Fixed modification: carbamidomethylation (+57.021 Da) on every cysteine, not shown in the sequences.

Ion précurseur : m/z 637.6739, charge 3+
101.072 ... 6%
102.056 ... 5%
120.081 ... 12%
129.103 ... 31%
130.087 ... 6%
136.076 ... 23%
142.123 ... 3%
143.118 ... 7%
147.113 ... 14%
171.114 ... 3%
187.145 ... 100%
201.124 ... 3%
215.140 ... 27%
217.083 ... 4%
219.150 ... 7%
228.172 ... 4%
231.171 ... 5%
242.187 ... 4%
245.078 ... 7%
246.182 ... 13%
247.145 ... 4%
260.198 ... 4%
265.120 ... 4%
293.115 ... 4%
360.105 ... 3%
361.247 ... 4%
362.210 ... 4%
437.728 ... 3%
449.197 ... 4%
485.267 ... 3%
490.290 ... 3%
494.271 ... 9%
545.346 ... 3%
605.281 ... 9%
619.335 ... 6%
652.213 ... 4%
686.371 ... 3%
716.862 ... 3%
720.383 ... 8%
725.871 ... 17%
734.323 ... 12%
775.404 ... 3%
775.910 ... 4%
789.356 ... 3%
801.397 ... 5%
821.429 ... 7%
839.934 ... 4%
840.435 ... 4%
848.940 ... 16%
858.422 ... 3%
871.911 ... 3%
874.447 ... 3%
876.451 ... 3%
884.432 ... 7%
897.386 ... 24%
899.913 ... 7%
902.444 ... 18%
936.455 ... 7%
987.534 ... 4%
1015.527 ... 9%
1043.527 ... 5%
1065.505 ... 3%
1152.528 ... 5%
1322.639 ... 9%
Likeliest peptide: TLFVKGLSEDTTEETLK
Estimated confidence: confident
Elemental formula: C84H139N19O31 | Theoretical neutral mass: 1909.9884 Da | Precursor mass error: +6.0 ppm | Intensity explained: 64% | Observed mass: 1910.000 Da
Assigned peaks:
101.072 ... 6% "none"
102.056 ... 5% "E immonium"
120.081 ... 12% "F immonium"
129.103 ... 31% "y1-H2O"
130.087 ... 6% "y1-NH3"
136.076 ... 23% "none"
142.123 ... 3% "none"
143.118 ... 7% "internal GL-CO"
147.113 ... 14% "y1"
171.114 ... 3% "internal GL"
187.145 ... 100% "a2"
201.124 ... 3% "internal LS"
215.140 ... 27% "b2"
217.083 ... 4% "internal SE"
219.150 ... 7% "internal FV-CO"
228.172 ... 4% "internal VK"
231.171 ... 5% "none"
242.187 ... 4% "y2-H2O"
245.078 ... 7% "internal ED"
246.182 ... 13% "none"
247.145 ... 4% "internal FV"
260.198 ... 4% "y2"
265.120 ... 4% "none"
293.115 ... 4% "none"
360.105 ... 3% "none"
361.247 ... 4% "y3"
362.210 ... 4% "b3"
437.728 ... 3% "none"
449.197 ... 4% "none"
485.267 ... 3% "none"
490.290 ... 3% "y4"
494.271 ... 9% "none"
545.346 ... 3% "none"
605.281 ... 9% "none"
619.335 ... 6% "y5"
652.213 ... 4% "none"
686.371 ... 3% "none"
716.862 ... 3% "y13-H2O²⁺"
720.383 ... 8% "y6"
725.871 ... 17% "y13²⁺"
734.323 ... 12% "none"
775.404 ... 3% "y14²⁺"
775.910 ... 4% "y14²⁺ 13C"
789.356 ... 3% "none"
801.397 ... 5% "none"
821.429 ... 7% "y7"
839.934 ... 4% "y15-H2O²⁺"
840.435 ... 4% "y15-H2O²⁺ 13C"
848.940 ... 16% "y15²⁺"
858.422 ... 3% "none"
871.911 ... 3% "none"
874.447 ... 3% "b16-NH3²⁺"
876.451 ... 3% "none"
884.432 ... 7% "none"
897.386 ... 24% "none"
899.913 ... 7% "none"
902.444 ... 18% "none"
936.455 ... 7% "y8"
987.534 ... 4% "none"
1015.527 ... 9% "none"
1043.527 ... 5% "none"
1065.505 ... 3% "y9"
1152.528 ... 5% "y10"
1322.639 ... 9% "y12"

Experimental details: Taxon: Homo sapiens. Sample conditions: material: colorectal tissue, microdissected cells (FFPE); clinical group: adenoma. Proteins were cut into peptides with trypsin. These are HCD spectra.